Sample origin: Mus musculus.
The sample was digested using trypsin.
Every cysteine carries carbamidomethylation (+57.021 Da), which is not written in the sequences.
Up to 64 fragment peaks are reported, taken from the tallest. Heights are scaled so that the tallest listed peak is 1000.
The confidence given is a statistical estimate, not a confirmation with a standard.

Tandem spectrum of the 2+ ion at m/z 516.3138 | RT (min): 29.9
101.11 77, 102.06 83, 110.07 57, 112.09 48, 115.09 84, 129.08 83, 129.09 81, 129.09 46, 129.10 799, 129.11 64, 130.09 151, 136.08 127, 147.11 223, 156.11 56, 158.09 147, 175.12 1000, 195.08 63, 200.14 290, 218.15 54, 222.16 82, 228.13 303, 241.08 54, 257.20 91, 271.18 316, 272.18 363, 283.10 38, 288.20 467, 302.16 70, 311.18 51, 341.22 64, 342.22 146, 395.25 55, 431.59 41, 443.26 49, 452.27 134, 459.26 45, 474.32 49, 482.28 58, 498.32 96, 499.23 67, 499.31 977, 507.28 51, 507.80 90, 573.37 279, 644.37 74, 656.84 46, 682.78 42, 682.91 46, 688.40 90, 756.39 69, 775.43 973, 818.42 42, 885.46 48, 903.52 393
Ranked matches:
#1 KKSDALTLR - 99%
Calculated monoisotopic mass: 1030.6135 Da
Precursor error: -0.4 ppm
Bonds covered: 6 of 8
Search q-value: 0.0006
Neutral mass: 1030.613 Da
Explained peaks:
101.11 77 a1, 102.06 83 ?, 110.07 57 ?, 112.09 48 imm. R-NH3, 115.09 84 ?, 129.08 83 ?, 129.09 81 ?, 129.09 46 ?, 129.10 799 ?, 129.11 64 imm. R, 130.09 151 ?, 136.08 127 ?, 147.11 223 ?, 156.11 56 ?, 158.09 147 y1-NH3, 175.12 1000 y1, 195.08 63 ?, 200.14 290 ?, 218.15 54 ?, 222.16 82 ?, 228.13 303 ?, 241.08 54 ?, 257.20 91 b2, 271.18 316 y2-NH3, 272.18 363 ?, 283.10 38 ?, 288.20 467 y2, 302.16 70 ?, 311.18 51 ?, 341.22 64 ?, 342.22 146 ?, 395.25 55 ?, 431.59 41 ?, 443.26 49 y8-H2O(2+), 452.27 134 y8(2+), 459.26 45 b4, 474.32 49 ?, 482.28 58 ?, 498.32 96 ?, 499.23 67 ?, 499.31 977 ?, 507.28 51 ?, 507.80 90 p-NH3(2+), 573.37 279 y5, 644.37 74 ?, 656.84 46 ?, 682.78 42 ?, 682.91 46 ?, 688.40 90 y6, 756.39 69 ?, 775.43 973 y7, 818.42 42 ?, 885.46 48 ?, 903.52 393 y8